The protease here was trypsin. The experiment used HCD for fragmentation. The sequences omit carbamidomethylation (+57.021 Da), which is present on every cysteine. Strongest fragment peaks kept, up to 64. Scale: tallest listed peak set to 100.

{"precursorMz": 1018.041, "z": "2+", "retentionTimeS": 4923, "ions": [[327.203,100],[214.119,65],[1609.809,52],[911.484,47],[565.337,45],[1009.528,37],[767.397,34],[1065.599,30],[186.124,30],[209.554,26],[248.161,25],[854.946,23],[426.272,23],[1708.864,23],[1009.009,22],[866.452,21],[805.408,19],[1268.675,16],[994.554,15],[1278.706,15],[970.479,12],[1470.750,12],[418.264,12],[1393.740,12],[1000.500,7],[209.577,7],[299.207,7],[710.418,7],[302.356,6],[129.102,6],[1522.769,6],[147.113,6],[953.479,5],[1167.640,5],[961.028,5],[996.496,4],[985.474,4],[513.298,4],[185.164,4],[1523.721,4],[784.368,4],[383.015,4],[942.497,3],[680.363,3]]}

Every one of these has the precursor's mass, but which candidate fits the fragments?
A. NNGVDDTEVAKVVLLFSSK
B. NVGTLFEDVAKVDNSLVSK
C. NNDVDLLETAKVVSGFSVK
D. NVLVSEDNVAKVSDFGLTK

Answer: D

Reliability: 99%
Explained peaks: 129.10 -> y1-H2O, 147.11 -> y1, 186.12 -> a2, 214.12 -> b2, 248.16 -> y2, 299.21 -> a3, 327.20 -> b3, 418.26 -> y4, 426.27 -> b4, 513.30 -> b5, 565.34 -> y5, 680.36 -> y6, 767.40 -> y7, 805.41 -> y15++, 854.95 -> y16++, 866.45 -> y8, 911.48 -> y17++, 942.50 -> a9, 961.03 -> y18++, 970.48 -> b9, 994.55 -> y9, 1009.53 -> p-NH3++, 1065.60 -> y10, 1268.68 -> b12, 1278.71 -> y12, 1393.74 -> y13, 1470.75 -> b14, 1522.77 -> y14, 1609.81 -> y15, 1708.86 -> y16